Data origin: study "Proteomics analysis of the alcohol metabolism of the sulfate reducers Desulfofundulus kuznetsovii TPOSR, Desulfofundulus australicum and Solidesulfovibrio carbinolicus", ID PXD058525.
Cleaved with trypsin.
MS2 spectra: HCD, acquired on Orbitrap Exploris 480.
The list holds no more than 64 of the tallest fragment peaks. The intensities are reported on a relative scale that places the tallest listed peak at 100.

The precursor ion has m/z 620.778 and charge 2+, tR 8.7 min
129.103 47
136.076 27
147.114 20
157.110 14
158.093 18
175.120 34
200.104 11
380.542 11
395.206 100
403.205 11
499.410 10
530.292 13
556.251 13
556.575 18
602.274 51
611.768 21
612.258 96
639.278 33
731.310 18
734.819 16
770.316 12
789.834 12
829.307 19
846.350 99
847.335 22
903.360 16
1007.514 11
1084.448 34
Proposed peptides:
#1 RGMAADEDGYR (near certain)
Mods: none
Formula: C49H77N17O19S
Share of listed intensity explained: 72%
Bond coverage: 6 of 10
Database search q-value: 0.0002
Order not shown by the fragments: G2-D6
Fragment assignments: imm(Y) at 136.076, y1-H2O at 157.110, y1-NH3 at 158.093, y1 at 175.120, y3 at 395.206, b6 at 602.274, parent-H2O(2+) at 611.768, parent-NH3(2+) at 612.258, y5 at 639.278, b7 at 731.310, b8-NH3 at 829.307, b8 at 846.350, b9 at 903.360, y10 at 1084.448